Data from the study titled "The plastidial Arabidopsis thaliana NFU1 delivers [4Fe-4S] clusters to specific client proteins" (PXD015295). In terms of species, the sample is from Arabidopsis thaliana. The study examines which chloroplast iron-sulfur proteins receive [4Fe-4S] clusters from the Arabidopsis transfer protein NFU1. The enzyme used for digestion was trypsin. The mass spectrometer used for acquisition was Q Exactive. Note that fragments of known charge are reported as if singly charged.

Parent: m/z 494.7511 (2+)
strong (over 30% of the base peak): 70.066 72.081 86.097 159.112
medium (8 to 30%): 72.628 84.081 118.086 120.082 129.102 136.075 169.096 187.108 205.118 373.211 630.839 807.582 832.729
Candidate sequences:
#1 SVDSQVPASV (90%)
PTMs: none; Chemical formula: C41H69N11O17; Calculated monoisotopic mass: 987.4873 Da; Mass error: +0.4 ppm; Share of listed intensity explained: 55%; Backbone bonds with an ion: 4 of 9; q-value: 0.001; Observed mass: 987.488 Da
Fragment assignments: imm. V at 72.08 | a2 at 159.11 | imm. P at 70.07 | y1 at 118.09 | b2 at 187.11 | y4 at 373.21 | y2 at 205.12 | b2-18 at 169.10